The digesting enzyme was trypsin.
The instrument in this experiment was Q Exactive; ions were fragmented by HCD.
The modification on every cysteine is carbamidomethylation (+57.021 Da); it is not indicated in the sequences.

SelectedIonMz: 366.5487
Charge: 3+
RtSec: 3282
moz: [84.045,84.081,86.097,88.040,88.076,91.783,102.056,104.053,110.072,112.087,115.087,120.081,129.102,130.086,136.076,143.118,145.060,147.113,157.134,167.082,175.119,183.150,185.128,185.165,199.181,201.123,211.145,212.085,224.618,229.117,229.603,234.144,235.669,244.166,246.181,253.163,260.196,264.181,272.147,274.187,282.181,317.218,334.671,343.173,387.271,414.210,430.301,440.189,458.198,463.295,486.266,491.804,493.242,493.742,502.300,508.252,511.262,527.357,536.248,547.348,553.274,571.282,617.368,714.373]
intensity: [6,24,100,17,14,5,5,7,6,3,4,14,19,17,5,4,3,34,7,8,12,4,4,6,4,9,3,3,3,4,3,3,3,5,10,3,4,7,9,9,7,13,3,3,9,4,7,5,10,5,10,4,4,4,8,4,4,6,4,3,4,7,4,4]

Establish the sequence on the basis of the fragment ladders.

Given a precursor m/z of 366.5487 and a charge of 3+, the neutral mass equals 1096.624 Da.

y series, read from the C-terminus, starting from water plus a proton (19.018):
y1 147.113: +128.095 = K
y2 246.181: +99.068 = V
y3 317.218: +71.037 = A
y4 430.301: +113.083 = L/I
y5 527.357: +97.056 = P
Last y ion to whole peptide (MH+): 570.27 = residues left unassigned

Reading the b ions from the N-terminus, with a proton (1.007) as the start:
b 458.198: +457.191 = residues left unassigned
b 571.282: +113.084 = L/I

Result: <gap 457.191>LPLAVK, incomplete where a mass is shown. I and L are not distinguished.

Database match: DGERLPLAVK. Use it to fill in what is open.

- DGER: calculated 457.192, observed 457.191
The whole peptide comes to 1096.624 Da, against 1096.624 measured.

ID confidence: 99%
Peak annotations: 147.113 is y1, 246.181 is y2, 317.218 is y3, 430.301 is y4, 527.357 is y5, 264.181 is y5^2, 463.295 is y8^2, 491.804 is y9^2, 458.198 is b4, 229.603 is b4^2, 571.282 is b5, 334.671 is b6^2, 129.102 is y1-18, 130.086 is y1-17, 440.189 is b4-18, 553.274 is b5-18, 88.040 is a1, 145.060 is a2, 157.134 is int(LA-28), 183.150 is int(LP-28), 185.128 is int(LA), 211.145 is int(LP), 282.181 is int(PLA), 343.173 is int(GER), 84.045 is imm E-18, 84.081 is imm K-17, 86.097 is imm L/I, 102.056 is imm E, 112.087 is imm R-17